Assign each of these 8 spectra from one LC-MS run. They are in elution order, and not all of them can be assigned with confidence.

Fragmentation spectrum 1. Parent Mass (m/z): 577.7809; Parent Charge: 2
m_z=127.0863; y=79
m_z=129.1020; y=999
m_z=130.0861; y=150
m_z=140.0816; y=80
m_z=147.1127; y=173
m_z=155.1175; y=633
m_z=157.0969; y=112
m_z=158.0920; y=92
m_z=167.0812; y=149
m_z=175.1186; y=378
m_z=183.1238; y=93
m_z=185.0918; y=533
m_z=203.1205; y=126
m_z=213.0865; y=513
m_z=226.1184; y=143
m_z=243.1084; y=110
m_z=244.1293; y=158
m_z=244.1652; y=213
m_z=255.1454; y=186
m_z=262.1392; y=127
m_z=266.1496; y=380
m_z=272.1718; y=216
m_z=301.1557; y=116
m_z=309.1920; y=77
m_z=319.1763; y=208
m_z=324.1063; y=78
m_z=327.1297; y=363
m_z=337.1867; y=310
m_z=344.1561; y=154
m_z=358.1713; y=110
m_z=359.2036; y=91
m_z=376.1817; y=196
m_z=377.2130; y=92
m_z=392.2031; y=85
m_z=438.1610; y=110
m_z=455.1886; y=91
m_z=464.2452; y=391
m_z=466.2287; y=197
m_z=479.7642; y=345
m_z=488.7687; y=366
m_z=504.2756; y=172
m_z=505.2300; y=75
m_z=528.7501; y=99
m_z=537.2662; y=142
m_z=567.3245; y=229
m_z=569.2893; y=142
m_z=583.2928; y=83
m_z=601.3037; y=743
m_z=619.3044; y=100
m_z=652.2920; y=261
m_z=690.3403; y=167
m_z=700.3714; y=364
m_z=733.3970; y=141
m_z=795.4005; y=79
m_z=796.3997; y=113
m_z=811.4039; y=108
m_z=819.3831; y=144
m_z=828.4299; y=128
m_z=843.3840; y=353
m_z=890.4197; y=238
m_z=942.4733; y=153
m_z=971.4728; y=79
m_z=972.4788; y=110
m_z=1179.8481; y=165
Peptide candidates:
1. [+26.0157]-DANQVHSTTR - 0.85
Mass error: -0.3 ppm; Protein: Interferon regulatory factor 2-binding protein 2 (IRF2BP2, Q7Z5L9); Measured neutral mass: 1153.547 Da
What each peak is: y1 (175.1186); y3 (377.2130); y4 (464.2452); y5 (601.3037); y5++ (301.1557); y6 (700.3714); y7 (828.4299); y8 (942.4733); b2 (213.0865); b3 (327.1297); b4 (455.1886); y1-NH3 (158.0920); y3-H2O (359.2036); y5-H2O (583.2928); y7-NH3 (811.4039); b4-NH3 (438.1610); a2 (185.0918)

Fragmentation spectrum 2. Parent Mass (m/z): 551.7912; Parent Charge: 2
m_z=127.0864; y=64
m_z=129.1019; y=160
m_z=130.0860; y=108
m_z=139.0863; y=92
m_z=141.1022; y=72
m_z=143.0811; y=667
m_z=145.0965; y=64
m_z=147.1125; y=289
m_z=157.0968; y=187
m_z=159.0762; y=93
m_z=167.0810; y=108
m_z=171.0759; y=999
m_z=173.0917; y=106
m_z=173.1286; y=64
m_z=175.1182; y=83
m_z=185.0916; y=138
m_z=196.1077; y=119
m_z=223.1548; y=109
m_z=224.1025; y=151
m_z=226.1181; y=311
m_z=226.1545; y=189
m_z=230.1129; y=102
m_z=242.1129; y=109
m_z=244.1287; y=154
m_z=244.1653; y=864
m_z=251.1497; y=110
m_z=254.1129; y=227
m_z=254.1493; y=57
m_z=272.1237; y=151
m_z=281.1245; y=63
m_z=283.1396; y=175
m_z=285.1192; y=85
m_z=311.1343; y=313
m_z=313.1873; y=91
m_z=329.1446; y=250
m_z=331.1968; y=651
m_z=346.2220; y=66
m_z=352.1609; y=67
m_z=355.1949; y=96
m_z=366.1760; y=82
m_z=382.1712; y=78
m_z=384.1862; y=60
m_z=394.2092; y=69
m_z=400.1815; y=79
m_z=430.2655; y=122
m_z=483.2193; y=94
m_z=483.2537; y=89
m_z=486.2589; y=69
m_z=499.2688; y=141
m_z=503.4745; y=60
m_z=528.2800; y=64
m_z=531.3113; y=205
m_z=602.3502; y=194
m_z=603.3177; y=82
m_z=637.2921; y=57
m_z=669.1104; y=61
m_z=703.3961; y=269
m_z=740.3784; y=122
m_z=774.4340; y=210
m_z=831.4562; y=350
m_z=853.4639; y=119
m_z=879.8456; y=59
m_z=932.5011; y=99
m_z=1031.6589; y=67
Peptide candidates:
1. [+26.0157]-SGTGATATVSPK - 0.85
Mass error: +1.1 ppm; Protein: Actin-histidine N-methyltransferase (SETD3, Q86TU7); Measured neutral mass: 1101.568 Da
What each peak is: y1 (147.1125); y2 (244.1653); y3 (331.1968); y4 (430.2655); y5 (531.3113); y6 (602.3502); y7 (703.3961); y8 (774.4340); y9 (831.4562); y10 (932.5011); b2 (171.0759); b3 (272.1237); b4 (329.1446); b5 (400.1815); y1-H2O (129.1019); y1-NH3 (130.0860); y2-H2O (226.1545); y3-H2O (313.1873); y11-H2O++ (486.2589); b3-H2O (254.1129); b4-H2O (311.1343); b5-H2O (382.1712); b6-H2O (483.2193); a2 (143.0811); a3 (244.1287); int(AT-CO) (145.0965); int(SP-CO) (157.0968); int(GT) (159.0762); int(SP-H2O) (167.0810); int(AT) (173.0917); int(SP) (185.0916); int(TGA) (230.1129)

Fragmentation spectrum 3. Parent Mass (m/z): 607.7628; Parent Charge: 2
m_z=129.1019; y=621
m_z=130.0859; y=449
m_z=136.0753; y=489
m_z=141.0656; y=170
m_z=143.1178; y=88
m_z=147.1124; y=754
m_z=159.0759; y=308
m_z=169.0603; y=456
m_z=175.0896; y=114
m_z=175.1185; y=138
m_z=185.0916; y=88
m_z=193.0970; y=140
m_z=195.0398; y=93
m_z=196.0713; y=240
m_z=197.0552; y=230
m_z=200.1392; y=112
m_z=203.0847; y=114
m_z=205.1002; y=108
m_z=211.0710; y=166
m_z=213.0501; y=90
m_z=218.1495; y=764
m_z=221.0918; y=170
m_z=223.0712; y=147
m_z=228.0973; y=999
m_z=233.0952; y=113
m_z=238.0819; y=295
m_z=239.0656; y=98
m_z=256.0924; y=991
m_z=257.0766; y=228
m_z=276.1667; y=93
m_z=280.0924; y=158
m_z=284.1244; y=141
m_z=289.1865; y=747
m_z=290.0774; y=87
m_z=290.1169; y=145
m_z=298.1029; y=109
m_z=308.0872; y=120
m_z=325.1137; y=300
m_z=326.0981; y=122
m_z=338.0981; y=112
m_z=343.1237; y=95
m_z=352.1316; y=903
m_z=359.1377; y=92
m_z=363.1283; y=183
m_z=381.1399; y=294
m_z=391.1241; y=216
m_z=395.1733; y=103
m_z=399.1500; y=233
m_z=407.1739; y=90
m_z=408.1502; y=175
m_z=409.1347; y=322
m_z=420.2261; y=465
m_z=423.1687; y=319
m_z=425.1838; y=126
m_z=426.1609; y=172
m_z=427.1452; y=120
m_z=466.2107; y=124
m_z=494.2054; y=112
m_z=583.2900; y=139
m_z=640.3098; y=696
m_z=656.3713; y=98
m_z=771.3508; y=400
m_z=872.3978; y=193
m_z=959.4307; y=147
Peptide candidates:
1. [+26.0157]-DNSTMGYMAAK - 0.85
Mass error: +0.2 ppm; Protein: Heat shock protein HSP 90-alpha (HSP90AA1, P07900); Measured neutral mass: 1213.511 Da
What each peak is: y1 (147.1124); y2 (218.1495); y3 (289.1865); y4 (420.2261); y5 (583.2900); y6 (640.3098); y7 (771.3508); y8 (872.3978); y9 (959.4307); b2 (256.0924); b3 (343.1237); y1-H2O (129.1019); y1-NH3 (130.0859); y2-H2O (200.1392); b2-H2O (238.0819); b2-NH3 (239.0656); b3-H2O (325.1137); b3-NH3 (326.0981); b4-H2O (426.1609); b4-NH3 (427.1452); a2 (228.0973); int(MA-CO) (175.0896); int(GY-CO) (193.0970); int(MA) (203.0847); int(TM-CO) (205.1002); int(GY) (221.0918); int(TM) (233.0952); int(TMG) (290.1169); int(MGY) (352.1316); int(GYMA) (423.1687); imm Y (136.0753)

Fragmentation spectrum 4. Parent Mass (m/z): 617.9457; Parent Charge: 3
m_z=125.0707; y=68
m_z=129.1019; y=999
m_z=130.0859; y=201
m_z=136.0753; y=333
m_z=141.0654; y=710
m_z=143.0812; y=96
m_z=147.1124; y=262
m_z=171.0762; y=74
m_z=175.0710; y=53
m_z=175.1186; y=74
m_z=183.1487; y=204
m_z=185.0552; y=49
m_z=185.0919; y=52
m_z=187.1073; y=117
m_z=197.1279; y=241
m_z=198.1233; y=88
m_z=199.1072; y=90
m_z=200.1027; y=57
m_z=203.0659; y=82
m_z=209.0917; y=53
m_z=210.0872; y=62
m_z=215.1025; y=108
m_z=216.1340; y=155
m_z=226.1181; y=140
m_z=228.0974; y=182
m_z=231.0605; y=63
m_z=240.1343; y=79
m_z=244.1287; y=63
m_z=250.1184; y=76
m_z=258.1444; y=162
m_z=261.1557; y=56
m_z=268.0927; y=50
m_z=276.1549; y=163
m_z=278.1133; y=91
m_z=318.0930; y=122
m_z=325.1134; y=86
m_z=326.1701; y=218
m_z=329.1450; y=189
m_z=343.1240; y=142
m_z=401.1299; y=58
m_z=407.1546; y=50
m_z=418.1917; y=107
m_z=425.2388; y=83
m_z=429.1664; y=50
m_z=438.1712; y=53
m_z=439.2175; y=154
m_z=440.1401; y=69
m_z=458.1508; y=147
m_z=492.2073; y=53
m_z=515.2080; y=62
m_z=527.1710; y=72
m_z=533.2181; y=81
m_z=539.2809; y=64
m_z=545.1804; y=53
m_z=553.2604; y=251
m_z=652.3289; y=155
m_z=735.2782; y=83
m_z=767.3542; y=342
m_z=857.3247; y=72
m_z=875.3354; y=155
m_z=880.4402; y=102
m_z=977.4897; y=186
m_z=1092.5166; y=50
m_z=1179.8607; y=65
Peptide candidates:
1. [+26.0157]-GGSDDSSKDPIDVNYEK - 0.90
Mass error: -0.9 ppm; Protein: Poly [ADP-ribose] polymerase 1 (PARP1, P09874); Measured neutral mass: 1850.815 Da
What each peak is: y1 (147.1124); y2 (276.1549); y3 (439.2175); y4 (553.2604); y5 (652.3289); y6 (767.3542); y7 (880.4402); y8 (977.4897); y9 (1092.5166); b2 (141.0654); b3 (228.0974); b4 (343.1240); b5 (458.1508); b6 (545.1804); b9 (875.3354); b9++ (438.1712); y1-H2O (129.1019); y1-NH3 (130.0859); y2-H2O (258.1444); b3-H2O (210.0872); b4-H2O (325.1134); b5-H2O (440.1401); b6-H2O (527.1710); b9-H2O (857.3247); b9-H2O++ (429.1664); a3 (200.1027); int(SS) (175.0710); int(SD-H2O) (185.0552); int(DV-CO) (187.1073); int(SK-H2O) (198.1233); int(SD) (203.0659); int(DV) (215.1025); int(SK) (216.1340); int(DD) (231.0605); int(KD) (244.1287); int(NY-CO) (250.1184); int(NY) (278.1133); int(SDD) (318.0930); int(DPI) (326.1701); int(DVN) (329.1450); int(NYE) (407.1546); int(DSSK) (418.1917); int(PIDV) (425.2388); int(DVNY) (492.2073); int(PIDVN) (539.2809); imm Y (136.0753)

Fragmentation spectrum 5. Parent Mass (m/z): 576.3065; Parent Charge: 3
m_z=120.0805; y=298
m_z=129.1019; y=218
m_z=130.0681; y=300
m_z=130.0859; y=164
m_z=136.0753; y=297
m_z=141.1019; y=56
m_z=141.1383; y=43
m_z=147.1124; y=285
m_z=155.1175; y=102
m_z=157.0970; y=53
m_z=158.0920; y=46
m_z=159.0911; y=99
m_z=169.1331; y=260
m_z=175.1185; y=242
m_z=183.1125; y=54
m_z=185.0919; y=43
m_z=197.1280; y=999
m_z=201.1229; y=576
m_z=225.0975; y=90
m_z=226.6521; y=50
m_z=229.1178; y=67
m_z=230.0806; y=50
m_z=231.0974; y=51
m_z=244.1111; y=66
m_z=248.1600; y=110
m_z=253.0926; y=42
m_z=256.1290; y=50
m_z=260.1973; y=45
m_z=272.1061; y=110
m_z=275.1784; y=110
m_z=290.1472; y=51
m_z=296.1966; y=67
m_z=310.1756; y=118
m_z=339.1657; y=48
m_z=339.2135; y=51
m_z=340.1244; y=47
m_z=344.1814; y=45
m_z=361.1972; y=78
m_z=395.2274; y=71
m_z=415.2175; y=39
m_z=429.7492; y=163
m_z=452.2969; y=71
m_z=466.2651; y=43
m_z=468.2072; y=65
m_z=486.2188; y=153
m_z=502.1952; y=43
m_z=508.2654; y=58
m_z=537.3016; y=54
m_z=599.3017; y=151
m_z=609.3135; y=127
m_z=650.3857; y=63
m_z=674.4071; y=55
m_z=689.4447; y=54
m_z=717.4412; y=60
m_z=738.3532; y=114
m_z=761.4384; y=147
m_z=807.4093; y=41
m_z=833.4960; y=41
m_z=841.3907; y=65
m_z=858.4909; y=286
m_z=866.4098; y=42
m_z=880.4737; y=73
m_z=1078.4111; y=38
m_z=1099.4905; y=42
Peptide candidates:
1. [+26.0157]-LGVRPPASGQETFWR - 0.80
Measured neutral mass: 1725.898 Da
What each peak is: y1 (175.1185); y2 (361.1972); y3 (508.2654); y4 (609.3135); y5 (738.3532); y6 (866.4098); b2 (197.1280); b3 (296.1966); b4 (452.2969); b4++ (226.6521); b5++ (275.1784); b7 (717.4412); y1-NH3 (158.0920); a2 (169.1331); a7 (689.4447); int(PAS) (256.1290); imm F (120.0805); imm W (159.0911)

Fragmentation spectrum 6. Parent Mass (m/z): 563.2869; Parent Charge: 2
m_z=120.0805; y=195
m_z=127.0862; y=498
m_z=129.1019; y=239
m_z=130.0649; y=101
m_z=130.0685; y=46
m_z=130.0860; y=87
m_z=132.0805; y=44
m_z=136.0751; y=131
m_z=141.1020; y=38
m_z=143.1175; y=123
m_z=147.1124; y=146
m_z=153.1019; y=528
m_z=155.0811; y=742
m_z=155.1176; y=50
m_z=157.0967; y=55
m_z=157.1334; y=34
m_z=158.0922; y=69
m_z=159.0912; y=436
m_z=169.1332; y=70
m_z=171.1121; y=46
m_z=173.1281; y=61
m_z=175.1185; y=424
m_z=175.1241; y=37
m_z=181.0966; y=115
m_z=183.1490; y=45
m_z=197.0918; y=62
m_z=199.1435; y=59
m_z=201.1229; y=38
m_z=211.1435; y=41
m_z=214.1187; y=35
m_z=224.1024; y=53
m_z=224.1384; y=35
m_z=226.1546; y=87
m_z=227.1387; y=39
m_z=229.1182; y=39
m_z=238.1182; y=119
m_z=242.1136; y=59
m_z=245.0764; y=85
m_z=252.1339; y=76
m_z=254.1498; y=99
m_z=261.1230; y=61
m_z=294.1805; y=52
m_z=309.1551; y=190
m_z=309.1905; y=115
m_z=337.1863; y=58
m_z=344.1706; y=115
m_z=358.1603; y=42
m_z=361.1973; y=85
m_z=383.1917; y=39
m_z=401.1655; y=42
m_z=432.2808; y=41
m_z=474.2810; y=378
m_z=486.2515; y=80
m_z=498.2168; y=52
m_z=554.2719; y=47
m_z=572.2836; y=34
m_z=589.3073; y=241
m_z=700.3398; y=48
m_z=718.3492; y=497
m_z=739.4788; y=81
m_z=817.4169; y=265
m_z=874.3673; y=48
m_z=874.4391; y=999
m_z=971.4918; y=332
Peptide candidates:
1. [+26.0157]-AGPGVEDLWR - 0.90
Mass error: -2.0 ppm; Protein: Dual specificity protein phosphatase 12 (DUSP12, Q9UNI6); Measured neutral mass: 1124.559 Da
What each peak is: y1 (175.1185); y2 (361.1973); y3 (474.2810); y4 (589.3073); y5 (718.3492); y6 (817.4169); y7 (874.4391); y8 (971.4918); y8++ (486.2515); b2 (155.0811); b3 (252.1339); b4 (309.1551); y1-NH3 (158.0922); y2-NH3 (344.1706); y4-NH3 (572.2836); y5-H2O (700.3398); a2 (127.0862); a3 (224.1384); int(GV-CO) (129.1019); int(GV) (157.0967); int(VE-CO) (201.1229); int(VE) (229.1182); int(ED) (245.0764); int(PGV) (254.1498); int(EDL) (358.1603); int(PGVE) (383.1917); int(GVED) (401.1655); int(PGVED) (498.2168); imm W (159.0912)

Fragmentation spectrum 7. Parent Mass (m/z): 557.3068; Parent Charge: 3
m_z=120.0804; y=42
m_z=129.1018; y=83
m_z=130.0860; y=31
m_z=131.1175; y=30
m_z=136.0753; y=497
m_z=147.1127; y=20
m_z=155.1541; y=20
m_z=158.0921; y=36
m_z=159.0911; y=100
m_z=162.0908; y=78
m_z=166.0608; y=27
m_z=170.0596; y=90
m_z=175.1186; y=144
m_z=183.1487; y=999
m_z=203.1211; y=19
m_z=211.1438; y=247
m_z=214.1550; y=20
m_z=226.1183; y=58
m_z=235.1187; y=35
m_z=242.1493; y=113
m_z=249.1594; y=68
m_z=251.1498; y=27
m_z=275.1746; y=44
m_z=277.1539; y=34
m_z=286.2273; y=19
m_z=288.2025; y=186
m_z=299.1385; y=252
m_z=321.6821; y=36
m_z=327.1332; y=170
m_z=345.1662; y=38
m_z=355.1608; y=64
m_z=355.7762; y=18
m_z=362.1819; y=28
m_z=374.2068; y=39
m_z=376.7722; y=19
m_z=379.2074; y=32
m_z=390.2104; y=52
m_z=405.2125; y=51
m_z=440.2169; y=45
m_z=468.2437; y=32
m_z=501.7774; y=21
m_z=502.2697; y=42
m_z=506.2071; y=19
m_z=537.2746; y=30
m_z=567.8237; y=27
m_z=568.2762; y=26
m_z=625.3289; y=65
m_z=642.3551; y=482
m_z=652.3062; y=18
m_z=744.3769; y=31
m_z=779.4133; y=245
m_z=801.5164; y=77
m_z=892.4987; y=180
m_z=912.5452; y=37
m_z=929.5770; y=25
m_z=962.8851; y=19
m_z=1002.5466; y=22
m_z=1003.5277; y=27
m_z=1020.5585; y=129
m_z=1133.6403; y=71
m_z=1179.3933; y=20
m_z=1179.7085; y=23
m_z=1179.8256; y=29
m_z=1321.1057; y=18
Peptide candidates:
1. [+26.0157]-ALYYLQIHPQELR - 0.85
Mass error: -0.1 ppm; Protein: DNA damage-binding protein 1 (DDB1, Q16531); Measured neutral mass: 1668.899 Da
What each peak is: y1 (175.1186); y2 (288.2025); y5 (642.3551); y5++ (321.6821); y6 (779.4133); y6++ (390.2104); y7 (892.4987); y8 (1020.5585); y9 (1133.6403); b2 (211.1438); b3 (374.2068); b4 (537.2746); y1-NH3 (158.0921); y5-NH3 (625.3289); y8-H2O (1002.5466); y8-NH3 (1003.5277); y8-H2O++ (501.7774); y8-NH3++ (502.2697); a2 (183.1487); int(LQ-CO) (214.1550); int(PQ) (226.1183); int(HP) (235.1187); int(LQ) (242.1493); int(LY-CO) (249.1594); int(IH) (251.1498); int(LY) (277.1539); int(YY-CO) (299.1385); int(YY) (327.1332); int(PQE) (355.1608); int(QIH) (379.2074); int(YLQ) (405.2125); int(LYY) (440.2169); int(PQEL) (468.2437); int(YYLQ) (568.2762); imm Y (136.0753)

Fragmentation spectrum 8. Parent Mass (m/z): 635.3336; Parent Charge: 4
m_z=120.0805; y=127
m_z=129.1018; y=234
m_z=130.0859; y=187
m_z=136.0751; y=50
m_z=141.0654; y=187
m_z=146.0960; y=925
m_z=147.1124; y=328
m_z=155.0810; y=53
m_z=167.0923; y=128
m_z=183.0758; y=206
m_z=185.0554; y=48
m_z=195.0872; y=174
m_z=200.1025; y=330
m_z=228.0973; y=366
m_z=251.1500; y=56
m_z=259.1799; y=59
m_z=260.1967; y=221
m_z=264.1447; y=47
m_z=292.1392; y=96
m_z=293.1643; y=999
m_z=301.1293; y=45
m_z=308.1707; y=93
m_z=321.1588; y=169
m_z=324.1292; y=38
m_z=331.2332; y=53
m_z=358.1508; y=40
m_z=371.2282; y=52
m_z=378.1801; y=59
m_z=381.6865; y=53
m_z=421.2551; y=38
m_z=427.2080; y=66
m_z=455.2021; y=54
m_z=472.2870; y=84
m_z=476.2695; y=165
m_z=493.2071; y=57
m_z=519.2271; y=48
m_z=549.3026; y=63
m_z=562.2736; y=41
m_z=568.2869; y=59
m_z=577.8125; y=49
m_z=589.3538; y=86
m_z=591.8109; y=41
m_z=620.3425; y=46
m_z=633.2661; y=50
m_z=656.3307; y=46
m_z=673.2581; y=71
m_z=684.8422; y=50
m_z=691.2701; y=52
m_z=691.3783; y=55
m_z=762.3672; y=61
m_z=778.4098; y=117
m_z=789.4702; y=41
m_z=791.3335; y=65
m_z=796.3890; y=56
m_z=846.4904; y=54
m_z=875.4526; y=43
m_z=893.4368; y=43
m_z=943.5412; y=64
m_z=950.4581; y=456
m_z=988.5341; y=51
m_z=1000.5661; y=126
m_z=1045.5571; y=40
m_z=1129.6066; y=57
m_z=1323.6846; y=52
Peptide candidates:
1. [+26.0157]-SNPGHYLGHLIGHEGPGSLLSELK - 0.85
Mass error: +1.0 ppm; Protein: Insulin-degrading enzyme (IDE, P14735); Measured neutral mass: 2537.305 Da
What each peak is: y1 (147.1124); y2 (260.1967); y4 (476.2695); y5 (589.3538); y7 (789.4702); y8 (846.4904); y9 (943.5412); y10 (1000.5661); y11 (1129.6066); y13 (1323.6846); b2 (228.0973); b5 (519.2271); y1-H2O (129.1018); y1-NH3 (130.0859); y3-H2O (371.2282); a2 (200.1025); int(PGH) (292.1392); int(LGH) (308.1707); int(GHE) (324.1292); int(GHY) (358.1508); int(LGHL) (421.2551); int(PGHY) (455.2021); int(PGHYL) (568.2869); imm Y (136.0751)

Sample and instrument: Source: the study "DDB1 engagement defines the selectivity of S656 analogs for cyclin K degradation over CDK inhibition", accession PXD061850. Species sampled: Homo sapiens. The sample: strain: OCI-AML5; material: cells. The digesting enzyme was trypsin. Tandem mass spectra were obtained on Q Exactive HF by means of HCD fragmentation.